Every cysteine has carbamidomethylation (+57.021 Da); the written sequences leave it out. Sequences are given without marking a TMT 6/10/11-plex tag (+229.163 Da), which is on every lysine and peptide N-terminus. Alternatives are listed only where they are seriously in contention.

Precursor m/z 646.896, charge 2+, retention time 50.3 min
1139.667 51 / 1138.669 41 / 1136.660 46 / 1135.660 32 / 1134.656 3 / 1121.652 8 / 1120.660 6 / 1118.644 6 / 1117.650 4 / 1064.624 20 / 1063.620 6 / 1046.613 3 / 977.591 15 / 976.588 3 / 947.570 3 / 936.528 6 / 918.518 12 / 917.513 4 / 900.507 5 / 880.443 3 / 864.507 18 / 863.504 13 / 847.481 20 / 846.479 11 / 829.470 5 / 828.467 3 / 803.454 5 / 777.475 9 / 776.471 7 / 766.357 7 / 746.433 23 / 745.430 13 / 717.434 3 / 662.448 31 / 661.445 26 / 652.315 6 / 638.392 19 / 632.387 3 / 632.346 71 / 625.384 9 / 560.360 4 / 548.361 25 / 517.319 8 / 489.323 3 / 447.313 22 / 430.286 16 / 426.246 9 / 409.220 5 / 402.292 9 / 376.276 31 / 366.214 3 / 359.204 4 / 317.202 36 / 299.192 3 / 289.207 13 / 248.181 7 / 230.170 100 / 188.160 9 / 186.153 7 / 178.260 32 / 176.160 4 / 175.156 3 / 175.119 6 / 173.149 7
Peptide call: SLSDITAK
How sure: high, 99%
Mods: only the fixed ones | Elemental formula: C51[13C]8H103N11[15N]2O18 | Share of listed intensity explained: 44% | Cleavages seen: 7 of 7 | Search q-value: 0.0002 | Measured neutral mass: 1291.777 Da | Order not fixed by the main ion series: none
Matched peaks:
y1+	376.276
y2+	447.313
y3+	548.361
y4+	661.445
y5+	776.471
y6+	863.504
y7+	976.588
b1+	317.202
b2+	430.286
b3+	517.319
b4+	632.346
b5+	745.430
b6+	846.479
b7+	917.513
b6-H2O+	828.467
a1+	289.207
a2+	402.292
a3+	489.323
a5+	717.434
tag ion	230.170

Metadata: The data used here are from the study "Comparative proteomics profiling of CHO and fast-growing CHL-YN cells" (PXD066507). Source species: Cricetulus griseus. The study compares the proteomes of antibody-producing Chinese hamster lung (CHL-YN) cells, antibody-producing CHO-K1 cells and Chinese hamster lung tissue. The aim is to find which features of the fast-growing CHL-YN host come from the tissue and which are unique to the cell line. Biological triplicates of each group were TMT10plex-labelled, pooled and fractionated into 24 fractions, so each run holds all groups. Sample conditions: tmt channels: CHO-K1-IgG cells, CHL-YN-IgG cells, lung tissue (triplicates); fraction: 12. The protease here was trypsin. Fragmentation by HCD; spectra measured on Orbitrap Fusion Lumos.